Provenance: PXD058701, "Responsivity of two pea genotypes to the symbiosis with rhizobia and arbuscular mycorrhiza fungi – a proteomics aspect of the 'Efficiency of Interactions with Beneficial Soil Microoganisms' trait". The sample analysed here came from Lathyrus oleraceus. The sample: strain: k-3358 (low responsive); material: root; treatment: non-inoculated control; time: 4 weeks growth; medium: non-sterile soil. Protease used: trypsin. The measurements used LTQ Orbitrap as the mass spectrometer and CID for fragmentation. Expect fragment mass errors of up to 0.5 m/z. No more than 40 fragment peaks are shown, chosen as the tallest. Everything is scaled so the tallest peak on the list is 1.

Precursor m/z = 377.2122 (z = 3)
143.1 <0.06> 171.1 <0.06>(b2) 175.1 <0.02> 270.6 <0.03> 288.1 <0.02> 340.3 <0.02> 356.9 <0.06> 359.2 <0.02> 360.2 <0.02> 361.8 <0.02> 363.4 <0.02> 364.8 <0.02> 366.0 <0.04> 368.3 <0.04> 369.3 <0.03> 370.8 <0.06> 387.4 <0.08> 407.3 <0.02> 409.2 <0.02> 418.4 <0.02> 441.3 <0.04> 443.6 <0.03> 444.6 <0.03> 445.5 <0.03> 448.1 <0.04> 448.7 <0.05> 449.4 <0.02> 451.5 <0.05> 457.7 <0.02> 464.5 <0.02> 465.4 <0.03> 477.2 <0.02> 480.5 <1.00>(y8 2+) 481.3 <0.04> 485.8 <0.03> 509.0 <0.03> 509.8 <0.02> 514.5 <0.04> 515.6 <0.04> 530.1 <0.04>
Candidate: AVADEKEIVR 99%
Modifications: none | Molecular formula: C48H84N14O17 | Theoretical neutral mass: 1128.6139 Da | Mass error: +0.8 ppm | Backbone bonds with an ion: 1 of 9 | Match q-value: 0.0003 | Order not fixed by the main ion series: A1-V2, A3-R10